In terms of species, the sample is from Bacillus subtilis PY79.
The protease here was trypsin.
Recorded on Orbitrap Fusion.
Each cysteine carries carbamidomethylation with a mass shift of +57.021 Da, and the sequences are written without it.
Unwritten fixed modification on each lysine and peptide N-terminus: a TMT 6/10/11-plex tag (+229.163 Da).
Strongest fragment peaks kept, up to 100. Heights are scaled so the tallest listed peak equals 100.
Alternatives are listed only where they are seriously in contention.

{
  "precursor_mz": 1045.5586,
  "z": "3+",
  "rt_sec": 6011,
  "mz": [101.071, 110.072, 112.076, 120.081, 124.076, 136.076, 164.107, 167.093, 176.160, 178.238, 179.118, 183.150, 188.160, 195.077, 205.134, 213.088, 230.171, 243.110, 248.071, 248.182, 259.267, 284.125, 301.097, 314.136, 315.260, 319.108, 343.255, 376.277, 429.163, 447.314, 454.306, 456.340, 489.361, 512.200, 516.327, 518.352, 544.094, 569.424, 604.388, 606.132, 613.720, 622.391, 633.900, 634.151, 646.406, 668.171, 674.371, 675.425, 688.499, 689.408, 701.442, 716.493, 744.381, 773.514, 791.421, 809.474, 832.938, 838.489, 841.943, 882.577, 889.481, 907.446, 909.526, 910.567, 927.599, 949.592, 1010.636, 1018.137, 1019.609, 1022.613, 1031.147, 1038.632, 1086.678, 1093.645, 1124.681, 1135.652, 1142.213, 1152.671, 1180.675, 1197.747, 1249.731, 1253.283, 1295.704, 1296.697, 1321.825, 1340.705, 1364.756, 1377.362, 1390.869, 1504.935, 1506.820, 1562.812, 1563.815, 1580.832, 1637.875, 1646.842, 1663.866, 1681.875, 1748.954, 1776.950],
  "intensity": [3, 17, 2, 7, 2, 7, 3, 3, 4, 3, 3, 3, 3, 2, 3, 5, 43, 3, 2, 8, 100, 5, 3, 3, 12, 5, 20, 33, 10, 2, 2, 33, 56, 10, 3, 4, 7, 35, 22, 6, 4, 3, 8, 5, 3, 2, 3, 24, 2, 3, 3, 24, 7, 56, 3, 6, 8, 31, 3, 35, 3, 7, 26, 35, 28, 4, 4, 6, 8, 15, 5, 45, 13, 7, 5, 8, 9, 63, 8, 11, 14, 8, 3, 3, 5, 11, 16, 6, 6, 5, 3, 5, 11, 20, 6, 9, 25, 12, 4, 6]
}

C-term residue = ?
Lysine [K].

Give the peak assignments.
376.28 y1
489.36 y2
604.39 y3
675.43 y4
838.49 y5
909.53 y6
1022.61 y7
1093.65 y8
1180.68 y9
1340.71 y10
343.26 b1
456.34 b2
569.42 b3
716.49 b4
773.51 b5
910.57 b6
1038.63 b7
1152.67 b8
1249.73 b9
1364.76 b10
1580.83 b12
1681.88 b13
1135.65 b8-17
674.37 b10-17^2+
1562.81 b12-18
1563.82 b12-17
1663.87 b13-18
1776.95 b14-18
315.26 a1
688.50 a4
882.58 a6
1010.64 a7
1124.68 a8
213.09 internal-PD
243.11 internal-QN
248.07 internal-CS
301.10 internal-CSA-18
314.14 internal-PDT
319.11 internal-CSA
429.16 internal-PDTD
101.07 Q immonium
110.07 H immonium
120.08 F immonium
136.08 Y immonium
230.17 tag ion

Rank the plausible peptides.
ILIFGHQNPDTDTICSAIAYADLK
Est. probability: 99%

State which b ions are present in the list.
b1, b2, b3, b4, b5, b6, b7, b8, b9, b10, b12 and b13.

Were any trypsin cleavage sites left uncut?
It has none.

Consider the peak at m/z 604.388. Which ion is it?
At m/z 604.388 the ion is y3, which denotes the last 3 residues (DLK), charge 1+.